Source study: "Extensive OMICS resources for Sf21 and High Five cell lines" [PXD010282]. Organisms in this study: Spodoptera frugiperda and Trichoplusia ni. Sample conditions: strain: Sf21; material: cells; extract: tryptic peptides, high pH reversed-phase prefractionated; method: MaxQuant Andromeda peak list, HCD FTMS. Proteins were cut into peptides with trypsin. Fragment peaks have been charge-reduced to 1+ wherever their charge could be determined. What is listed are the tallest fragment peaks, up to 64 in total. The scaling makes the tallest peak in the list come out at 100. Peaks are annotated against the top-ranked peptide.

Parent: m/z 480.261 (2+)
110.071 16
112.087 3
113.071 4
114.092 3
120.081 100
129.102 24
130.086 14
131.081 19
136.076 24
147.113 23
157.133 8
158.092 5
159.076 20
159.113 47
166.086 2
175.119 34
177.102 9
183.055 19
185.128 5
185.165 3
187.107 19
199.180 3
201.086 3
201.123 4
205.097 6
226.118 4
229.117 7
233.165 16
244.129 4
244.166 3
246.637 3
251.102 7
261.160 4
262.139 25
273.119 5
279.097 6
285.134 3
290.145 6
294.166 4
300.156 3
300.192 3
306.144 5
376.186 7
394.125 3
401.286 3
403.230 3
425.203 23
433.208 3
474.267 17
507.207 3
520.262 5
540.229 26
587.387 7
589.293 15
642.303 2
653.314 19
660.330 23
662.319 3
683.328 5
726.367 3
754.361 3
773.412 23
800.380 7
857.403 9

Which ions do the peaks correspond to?
y1+ (175.119) | y2+ (290.145) | y3+ (403.230) | y4+ (474.267) | y5+ (589.293) | y6+ (660.330) | y7+ (773.412) | b2+ (187.107) | b3+ (300.192) | y1-NH3+ (158.092) | y2-NH3+ (273.119) | a2+ (159.113) | IAD internal (300.156) | imm. R-NH3 (112.087)

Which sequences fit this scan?
SVIADAIDR
Estimated probability: 0.99